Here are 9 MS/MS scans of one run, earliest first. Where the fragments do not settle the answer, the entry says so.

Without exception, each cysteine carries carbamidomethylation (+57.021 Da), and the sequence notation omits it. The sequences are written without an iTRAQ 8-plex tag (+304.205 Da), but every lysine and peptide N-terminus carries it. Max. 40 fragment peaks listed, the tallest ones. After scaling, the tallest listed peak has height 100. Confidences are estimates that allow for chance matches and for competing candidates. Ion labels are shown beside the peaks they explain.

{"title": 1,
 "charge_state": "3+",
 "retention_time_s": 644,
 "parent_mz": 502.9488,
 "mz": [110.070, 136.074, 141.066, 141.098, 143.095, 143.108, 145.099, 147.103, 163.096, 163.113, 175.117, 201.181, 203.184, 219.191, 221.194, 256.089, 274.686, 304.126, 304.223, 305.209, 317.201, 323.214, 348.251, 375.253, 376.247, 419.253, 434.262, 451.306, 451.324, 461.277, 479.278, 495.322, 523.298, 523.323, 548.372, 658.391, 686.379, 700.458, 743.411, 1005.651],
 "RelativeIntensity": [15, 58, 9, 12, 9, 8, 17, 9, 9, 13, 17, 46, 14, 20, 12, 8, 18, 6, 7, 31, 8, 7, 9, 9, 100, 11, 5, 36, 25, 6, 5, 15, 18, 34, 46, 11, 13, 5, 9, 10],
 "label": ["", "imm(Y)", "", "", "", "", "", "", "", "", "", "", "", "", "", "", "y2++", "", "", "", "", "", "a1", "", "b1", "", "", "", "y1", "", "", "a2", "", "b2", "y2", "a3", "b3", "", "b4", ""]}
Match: AFYGTDPK
Estimated probability: 99%

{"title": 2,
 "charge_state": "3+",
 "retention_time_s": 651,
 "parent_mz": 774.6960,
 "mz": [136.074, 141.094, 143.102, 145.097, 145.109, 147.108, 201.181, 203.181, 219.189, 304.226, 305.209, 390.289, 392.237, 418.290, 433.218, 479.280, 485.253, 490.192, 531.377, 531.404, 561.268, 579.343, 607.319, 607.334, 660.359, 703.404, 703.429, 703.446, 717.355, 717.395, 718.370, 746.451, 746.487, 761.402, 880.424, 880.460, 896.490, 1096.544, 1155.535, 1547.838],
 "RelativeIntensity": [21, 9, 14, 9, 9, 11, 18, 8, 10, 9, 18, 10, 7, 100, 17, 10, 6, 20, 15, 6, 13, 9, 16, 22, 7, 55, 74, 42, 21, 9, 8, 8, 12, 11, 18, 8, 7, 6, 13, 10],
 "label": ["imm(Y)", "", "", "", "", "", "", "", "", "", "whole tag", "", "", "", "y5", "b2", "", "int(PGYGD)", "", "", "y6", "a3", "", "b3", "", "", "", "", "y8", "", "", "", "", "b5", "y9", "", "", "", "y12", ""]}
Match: SSQPGYGDAGSMYGVQGSGGR
Estimated probability: 90%

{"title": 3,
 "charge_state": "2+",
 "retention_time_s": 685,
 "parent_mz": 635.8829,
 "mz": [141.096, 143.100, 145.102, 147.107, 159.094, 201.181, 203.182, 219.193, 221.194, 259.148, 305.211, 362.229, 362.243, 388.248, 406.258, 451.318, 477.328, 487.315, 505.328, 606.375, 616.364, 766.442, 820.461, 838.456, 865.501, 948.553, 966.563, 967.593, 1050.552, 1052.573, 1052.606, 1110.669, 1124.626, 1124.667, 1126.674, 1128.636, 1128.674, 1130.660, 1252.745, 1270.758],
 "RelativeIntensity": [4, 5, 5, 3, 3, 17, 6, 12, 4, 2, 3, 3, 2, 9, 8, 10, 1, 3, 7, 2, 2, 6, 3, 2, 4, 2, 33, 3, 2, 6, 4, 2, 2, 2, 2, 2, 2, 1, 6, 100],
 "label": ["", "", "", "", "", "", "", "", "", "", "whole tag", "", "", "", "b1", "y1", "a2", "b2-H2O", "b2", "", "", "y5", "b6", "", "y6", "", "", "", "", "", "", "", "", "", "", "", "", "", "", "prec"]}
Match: TVNGGSK
Estimated probability: 80%
Alternatives: other (prob. 20%)

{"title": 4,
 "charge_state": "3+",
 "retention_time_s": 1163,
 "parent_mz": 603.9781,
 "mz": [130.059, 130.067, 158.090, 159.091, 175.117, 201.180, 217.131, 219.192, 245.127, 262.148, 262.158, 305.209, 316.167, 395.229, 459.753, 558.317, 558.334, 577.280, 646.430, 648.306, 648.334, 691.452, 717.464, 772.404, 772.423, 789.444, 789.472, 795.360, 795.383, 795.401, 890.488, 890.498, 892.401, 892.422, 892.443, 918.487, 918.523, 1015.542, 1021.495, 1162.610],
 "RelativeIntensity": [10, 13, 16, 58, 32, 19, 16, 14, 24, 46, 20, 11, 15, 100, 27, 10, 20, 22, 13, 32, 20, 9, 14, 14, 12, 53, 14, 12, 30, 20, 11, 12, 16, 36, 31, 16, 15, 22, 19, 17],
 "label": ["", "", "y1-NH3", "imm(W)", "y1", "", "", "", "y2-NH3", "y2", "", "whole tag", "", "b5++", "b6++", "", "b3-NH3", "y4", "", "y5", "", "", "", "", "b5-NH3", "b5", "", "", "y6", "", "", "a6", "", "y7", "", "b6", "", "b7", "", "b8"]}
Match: RGGVDEPFAWESR
Estimated probability: 99%

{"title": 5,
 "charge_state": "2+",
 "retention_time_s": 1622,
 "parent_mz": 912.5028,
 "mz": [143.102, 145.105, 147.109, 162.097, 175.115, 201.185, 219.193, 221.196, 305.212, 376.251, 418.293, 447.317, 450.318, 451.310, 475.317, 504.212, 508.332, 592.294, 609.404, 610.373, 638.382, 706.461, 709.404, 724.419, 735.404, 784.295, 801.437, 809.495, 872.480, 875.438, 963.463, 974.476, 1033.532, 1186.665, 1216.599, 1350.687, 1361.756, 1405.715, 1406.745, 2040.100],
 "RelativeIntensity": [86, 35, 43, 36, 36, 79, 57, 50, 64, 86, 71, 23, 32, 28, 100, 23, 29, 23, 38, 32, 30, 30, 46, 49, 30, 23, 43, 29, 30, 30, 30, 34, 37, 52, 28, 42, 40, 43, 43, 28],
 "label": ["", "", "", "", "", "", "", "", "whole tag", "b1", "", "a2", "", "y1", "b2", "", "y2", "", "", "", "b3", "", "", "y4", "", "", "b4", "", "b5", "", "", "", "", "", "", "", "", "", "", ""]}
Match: AVYYALDDTGK
Estimated probability: 99%

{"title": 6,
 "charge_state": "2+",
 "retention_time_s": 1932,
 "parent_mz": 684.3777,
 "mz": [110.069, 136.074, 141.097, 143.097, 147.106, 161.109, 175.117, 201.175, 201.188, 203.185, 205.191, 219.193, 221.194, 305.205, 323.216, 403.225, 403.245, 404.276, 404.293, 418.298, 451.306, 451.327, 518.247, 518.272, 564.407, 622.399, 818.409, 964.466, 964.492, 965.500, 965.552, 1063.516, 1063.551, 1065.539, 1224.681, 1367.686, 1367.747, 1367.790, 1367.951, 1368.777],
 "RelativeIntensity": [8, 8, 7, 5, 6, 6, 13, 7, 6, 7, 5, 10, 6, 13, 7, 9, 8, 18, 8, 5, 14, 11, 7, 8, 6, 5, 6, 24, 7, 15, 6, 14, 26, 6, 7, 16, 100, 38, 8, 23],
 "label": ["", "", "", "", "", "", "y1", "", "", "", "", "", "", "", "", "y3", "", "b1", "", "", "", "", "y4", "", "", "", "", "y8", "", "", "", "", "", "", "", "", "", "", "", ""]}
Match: VFALDDVER
Estimated probability: 90%

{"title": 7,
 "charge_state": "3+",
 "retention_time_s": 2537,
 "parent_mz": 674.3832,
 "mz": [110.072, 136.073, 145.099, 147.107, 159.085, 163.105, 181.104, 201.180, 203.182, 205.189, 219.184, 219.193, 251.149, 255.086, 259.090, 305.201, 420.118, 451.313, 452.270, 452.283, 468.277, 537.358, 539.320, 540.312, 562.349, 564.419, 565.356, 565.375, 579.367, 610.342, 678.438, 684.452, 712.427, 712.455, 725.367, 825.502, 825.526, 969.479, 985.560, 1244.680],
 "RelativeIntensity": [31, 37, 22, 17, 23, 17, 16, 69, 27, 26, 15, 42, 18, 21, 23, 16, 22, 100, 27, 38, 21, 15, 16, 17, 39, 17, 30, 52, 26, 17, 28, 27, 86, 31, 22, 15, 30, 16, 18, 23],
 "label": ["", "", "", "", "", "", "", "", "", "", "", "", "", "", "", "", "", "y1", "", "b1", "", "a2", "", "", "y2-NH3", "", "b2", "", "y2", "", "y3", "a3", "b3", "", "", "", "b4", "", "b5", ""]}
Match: FLFICGSDVVQK
Estimated probability: 99%

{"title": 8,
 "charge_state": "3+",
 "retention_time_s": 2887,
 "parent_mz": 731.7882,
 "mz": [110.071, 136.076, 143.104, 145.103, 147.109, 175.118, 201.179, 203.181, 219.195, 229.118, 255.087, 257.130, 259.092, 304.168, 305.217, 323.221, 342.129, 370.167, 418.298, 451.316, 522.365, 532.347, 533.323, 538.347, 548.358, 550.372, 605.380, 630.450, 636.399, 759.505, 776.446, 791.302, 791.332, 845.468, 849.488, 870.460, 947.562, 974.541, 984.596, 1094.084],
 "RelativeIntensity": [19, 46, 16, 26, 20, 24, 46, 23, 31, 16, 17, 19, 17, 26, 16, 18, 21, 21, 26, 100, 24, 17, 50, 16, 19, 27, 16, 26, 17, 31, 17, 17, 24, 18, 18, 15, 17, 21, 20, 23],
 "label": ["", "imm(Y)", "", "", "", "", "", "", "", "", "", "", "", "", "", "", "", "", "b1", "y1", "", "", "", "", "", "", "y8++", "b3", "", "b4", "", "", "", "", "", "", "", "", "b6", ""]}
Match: LLVEPQYGVNLLVK
Estimated probability: 75%
Alternatives: other (prob. 25%)

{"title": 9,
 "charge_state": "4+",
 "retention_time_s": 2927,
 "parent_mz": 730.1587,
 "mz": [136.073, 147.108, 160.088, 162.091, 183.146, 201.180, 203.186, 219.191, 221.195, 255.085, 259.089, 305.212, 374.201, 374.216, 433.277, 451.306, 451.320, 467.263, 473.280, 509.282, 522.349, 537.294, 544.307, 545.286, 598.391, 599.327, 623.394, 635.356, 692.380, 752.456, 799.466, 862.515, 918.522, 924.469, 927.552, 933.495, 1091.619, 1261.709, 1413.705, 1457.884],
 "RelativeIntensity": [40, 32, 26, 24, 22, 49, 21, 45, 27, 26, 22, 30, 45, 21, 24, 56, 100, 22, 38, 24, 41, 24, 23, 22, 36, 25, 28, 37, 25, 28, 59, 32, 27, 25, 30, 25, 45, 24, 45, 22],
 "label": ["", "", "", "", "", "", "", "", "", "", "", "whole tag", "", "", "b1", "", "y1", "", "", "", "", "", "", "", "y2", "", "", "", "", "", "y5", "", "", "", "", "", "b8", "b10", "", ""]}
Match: QTTVQATGVASSLVETIQGSGFK
Estimated probability: 90%

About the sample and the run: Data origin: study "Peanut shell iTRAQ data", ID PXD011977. The sample was sourced from Arachis hypogaea. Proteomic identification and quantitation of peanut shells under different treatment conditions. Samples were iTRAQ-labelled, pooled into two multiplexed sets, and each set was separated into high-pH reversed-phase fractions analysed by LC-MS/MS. Sample details: run type: fraction series; material: shell; extract: high-pH reversed-phase peptide fraction; itraq channels: mixed treatment conditions. Peptides were produced with trypsin as the protease. Data were collected on TripleTOF 5600.